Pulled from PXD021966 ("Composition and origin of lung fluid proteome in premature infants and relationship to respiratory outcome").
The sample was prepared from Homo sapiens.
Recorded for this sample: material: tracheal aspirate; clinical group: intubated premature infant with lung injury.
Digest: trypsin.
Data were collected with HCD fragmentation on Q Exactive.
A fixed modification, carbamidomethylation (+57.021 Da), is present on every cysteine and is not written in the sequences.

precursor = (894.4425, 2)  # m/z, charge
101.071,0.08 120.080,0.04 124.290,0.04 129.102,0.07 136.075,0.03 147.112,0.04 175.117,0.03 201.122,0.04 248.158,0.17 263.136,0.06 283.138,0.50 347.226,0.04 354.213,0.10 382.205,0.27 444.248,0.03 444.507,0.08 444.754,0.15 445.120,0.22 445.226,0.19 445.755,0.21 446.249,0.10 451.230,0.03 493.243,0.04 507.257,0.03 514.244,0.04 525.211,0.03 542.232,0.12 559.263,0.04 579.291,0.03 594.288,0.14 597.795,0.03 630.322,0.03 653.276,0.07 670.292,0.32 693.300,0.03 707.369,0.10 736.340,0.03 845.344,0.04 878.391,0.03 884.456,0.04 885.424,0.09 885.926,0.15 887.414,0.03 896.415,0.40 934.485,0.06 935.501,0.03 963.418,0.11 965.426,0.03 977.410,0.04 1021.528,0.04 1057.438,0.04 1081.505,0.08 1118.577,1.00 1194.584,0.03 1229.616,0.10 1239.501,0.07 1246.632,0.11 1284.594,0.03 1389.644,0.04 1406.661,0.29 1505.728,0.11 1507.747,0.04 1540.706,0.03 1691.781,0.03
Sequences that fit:
#1 PGQVCQPSGGILSCVTK, 99%
Mods: only the fixed ones
Molecular formula: C74H126N22O25S2
Error: -0.1 ppm
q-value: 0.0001
Residues the ladder does not order: P1-Q3, G9-I11
Ion assignments:
101.071 → Q immonium
129.102 → y1-H2O
147.112 → y1
201.122 → int. LS
248.158 → y2
283.138 → b3
347.226 → y3
354.213 → a4
382.205 → b4
507.257 → y4
525.211 → b5-NH3
542.232 → b5
594.288 → y5
653.276 → b6-NH3
670.292 → b6
707.369 → y6
885.424 → precursor-H2O(2+)
885.926 → precursor-NH3(2+)
934.485 → y9
1021.528 → y10
1081.505 → b11
1118.577 → y11
1194.584 → b12
1229.616 → y12-NH3
1246.632 → y12
1389.644 → y13-NH3
1406.661 → y13
1505.728 → y14
1540.706 → b15